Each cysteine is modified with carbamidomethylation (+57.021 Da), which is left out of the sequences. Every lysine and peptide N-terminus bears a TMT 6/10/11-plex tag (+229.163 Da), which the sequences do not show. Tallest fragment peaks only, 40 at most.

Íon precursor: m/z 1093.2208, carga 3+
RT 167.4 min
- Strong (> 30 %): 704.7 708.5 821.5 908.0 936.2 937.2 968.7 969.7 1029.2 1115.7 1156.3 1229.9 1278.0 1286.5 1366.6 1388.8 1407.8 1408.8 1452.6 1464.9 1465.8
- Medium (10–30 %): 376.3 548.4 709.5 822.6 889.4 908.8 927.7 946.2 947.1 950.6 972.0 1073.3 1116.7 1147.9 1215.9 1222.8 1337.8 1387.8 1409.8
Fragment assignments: {"376.3": "y_1 +K", "548.4": "y_3 +TA", "708.5": "y_4 +C", "821.5": "y_5 +I", "968.7": "y_6 +F", "1115.7": "y_7 +F", "1387.8": "y_10 +GSQ", "908.0": "y_14++", "936.2": "y_15++ +G", "1222.8": "b_10", "1407.8": "b_12 +NA", "704.7": "b_12++", "1464.9": "b_13 +G", "889.4": "b_16++ +PNT", "946.2": "b_17++ +N", "950.6": "y_6-H2O", "1073.3": "b_20-H2O++", "709.5": "y_4 13C", "822.6": "y_5 13C", "969.7": "y_6 13C", "1116.7": "y_7 13C", "1408.8": "b_12 13C", "1465.8": "b_13 13C"}
First choice: HTGPGILS(fo)MANAGPNTNGSQFFICTAK
Posterior probability: 0.50
Could also be: HT(fo)GPGILSMANAGPNTNGSQFFICTAK - 0.30
Neutral mass: 3276.641 Da

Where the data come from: Derived from Homo sapiens. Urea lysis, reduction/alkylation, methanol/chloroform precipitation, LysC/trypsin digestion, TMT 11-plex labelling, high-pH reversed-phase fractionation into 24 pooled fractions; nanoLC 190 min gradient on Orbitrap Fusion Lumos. Sample details: run type: fraction series; strain: Jurkat; material: cells; health: T-cell acute lymphoblastic leukemia cell line; time: 4 hours; tmt channels: vehicle (DMSO) x3, ALV1 1 µM, ALV2 1 µM; fraction: 17. Digested with trypsin. Mass spectrometer Orbitrap Fusion Lumos, fragmentation CID. Expect fragment mass errors of up to 0.5 m/z.